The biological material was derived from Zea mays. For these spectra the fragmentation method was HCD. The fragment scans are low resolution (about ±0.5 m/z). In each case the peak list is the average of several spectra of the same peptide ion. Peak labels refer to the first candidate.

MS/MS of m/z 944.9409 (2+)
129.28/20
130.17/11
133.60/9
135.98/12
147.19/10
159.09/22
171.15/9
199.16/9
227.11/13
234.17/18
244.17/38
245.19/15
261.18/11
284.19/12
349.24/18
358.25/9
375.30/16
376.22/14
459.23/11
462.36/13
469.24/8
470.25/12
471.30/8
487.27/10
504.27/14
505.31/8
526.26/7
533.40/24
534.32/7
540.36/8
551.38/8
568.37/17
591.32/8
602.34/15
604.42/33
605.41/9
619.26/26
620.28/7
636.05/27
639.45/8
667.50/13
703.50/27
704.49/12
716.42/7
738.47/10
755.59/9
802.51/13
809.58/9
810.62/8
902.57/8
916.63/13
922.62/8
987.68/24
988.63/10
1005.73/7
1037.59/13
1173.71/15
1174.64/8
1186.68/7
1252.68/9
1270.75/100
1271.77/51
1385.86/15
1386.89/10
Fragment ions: 147.19: y1+ | 234.17: y2+ | 349.24: y3+ | 462.36: y4+ | 533.40: y5+ | 604.42: y6+ | 703.50: y7+ | 802.51: y8+ | 916.63: y9+ | 987.68: y10+ | 1173.71: y12+ | 1270.75: y13+ | 636.05: y13++ | 1385.86: y14+ | 244.17: b2+ | 375.30: b3+ | 504.27: b4+ | 619.26: b5+ | 716.42: b6+ | 902.57: b8+ | 1186.68: b11+ | 129.28: y1-H2O+ | 591.32: a5+ | 534.32: y5+ isotope | 605.41: y6+ isotope | 620.28: b5+ isotope | 704.49: y7+ isotope | 988.63: y10+ isotope | 1174.64: y12+ isotope | 1271.77: y13+ isotope | 1386.89: y14+ isotope
Best candidate: WGMEDPGEANVVAALDSK, 99%
Modified residues: none
Cleavages seen: 15 of 17